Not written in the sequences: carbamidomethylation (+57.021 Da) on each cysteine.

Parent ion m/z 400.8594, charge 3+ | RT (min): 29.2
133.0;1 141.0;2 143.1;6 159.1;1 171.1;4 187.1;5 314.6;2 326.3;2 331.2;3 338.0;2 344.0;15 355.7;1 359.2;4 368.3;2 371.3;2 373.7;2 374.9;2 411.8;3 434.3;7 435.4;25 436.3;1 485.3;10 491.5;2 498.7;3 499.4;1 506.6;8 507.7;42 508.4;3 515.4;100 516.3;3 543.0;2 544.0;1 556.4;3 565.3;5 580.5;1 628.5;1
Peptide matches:
1) ADKEAGGGDAGPR | 55%
Precursor neutral mass: 1199.556 Da
Marked peaks: y5 = 515.4, y11++ = 507.7, y8++ or b8++ = 344.0, b2 = 187.1, y12++ = 565.3, y5 iso1 = 516.3, y12-H2O++ = 556.4

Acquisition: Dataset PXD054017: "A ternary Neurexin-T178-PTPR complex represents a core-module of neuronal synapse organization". Species listed for the study: Mus musculus and Rattus norvegicus. The sample: material: brain membrane fraction; treatment: affinity purification with anti-RTN4R; method: Orbitrap Elite, CID top10. Proteolytic enzyme: trypsin. Fragments were measured at unit resolution, so match them within 0.5 m/z.